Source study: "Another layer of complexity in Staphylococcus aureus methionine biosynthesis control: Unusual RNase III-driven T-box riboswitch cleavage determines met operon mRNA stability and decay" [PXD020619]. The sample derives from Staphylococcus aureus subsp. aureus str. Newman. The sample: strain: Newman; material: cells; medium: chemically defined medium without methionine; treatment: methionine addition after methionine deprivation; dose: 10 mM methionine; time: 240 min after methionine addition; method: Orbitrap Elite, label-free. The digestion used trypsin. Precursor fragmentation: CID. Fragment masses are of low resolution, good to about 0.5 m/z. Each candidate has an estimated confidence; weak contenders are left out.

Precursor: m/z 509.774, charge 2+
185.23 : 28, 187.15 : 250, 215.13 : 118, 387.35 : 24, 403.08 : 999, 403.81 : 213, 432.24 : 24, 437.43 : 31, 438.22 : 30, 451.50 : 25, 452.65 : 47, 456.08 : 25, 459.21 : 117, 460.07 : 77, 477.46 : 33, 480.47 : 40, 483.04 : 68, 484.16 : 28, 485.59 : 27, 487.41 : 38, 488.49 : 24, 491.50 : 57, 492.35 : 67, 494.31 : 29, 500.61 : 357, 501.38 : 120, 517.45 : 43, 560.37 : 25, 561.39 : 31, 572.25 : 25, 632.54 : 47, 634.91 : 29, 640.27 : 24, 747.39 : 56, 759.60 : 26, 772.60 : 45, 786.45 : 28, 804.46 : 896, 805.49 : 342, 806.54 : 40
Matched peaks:
mz,ion
517.45,y4
747.39,y6
804.46,y7
403.08,y7²⁺
459.21,y8²⁺
215.13,b2
786.45,y7-H2O
187.15,a2
500.61,prec-H2O²⁺
805.49,y7 isotope
Sequences that fit:
#1 TLGDDIKEK, probability 0.99
Modified residues: none
Molecular formula: C43H75N11O17
Monoisotopic mass: 1017.5342 Da
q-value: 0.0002
Source protein: Serine--tRNA ligase (serS, A6QD48)
Protein positions: 78-86
Neutral mass: 1017.533 Da
Stretches of unproven order: I6-K9